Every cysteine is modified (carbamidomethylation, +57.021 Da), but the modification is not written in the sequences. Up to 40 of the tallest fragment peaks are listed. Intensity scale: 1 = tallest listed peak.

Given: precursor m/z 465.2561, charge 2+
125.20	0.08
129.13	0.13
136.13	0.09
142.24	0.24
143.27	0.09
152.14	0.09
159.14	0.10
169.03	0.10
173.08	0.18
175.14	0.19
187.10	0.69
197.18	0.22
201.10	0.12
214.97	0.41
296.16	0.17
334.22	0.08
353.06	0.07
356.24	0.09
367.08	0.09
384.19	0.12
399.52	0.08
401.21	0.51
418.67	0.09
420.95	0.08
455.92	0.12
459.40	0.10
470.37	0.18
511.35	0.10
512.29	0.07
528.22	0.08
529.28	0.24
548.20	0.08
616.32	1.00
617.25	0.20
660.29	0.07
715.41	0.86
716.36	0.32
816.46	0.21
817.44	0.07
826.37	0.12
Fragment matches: {"175.14": "y1 +R", "616.32": "y5", "715.41": "y6 +V", "816.46": "y7 +T", "214.97": "b2 +LT", "384.19": "y3-NH3", "197.18": "b2-H2O", "296.16": "b3-H2O", "187.10": "a2", "401.21": "y3 or b4", "511.35": "b5-H2O or y4-H2O", "529.28": "y4 or b5", "617.25": "y5 isotope", "716.36": "y6 isotope", "817.44": "y7 isotope"}
Leading candidate: LTVSQPER
Reliability: 0.99
Close rivals: -
Mods: none; Molecular formula: C39H68N12O14; Error: -0.2 ppm; Matched intensity: 67%; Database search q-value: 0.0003; Observed mass: 928.498 Da; Order not fixed by the main ion series: S4-E7

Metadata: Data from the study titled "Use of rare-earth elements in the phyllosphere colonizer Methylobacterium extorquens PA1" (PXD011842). The sample analysed here came from Methylorubrum extorquens PA1. Sample conditions: strain: PA1; material: bacterial cells. Digestion protease: trypsin. Run on Orbitrap Fusion, fragmented with HCD. MS2 resolution: low (0.5 m/z tolerance).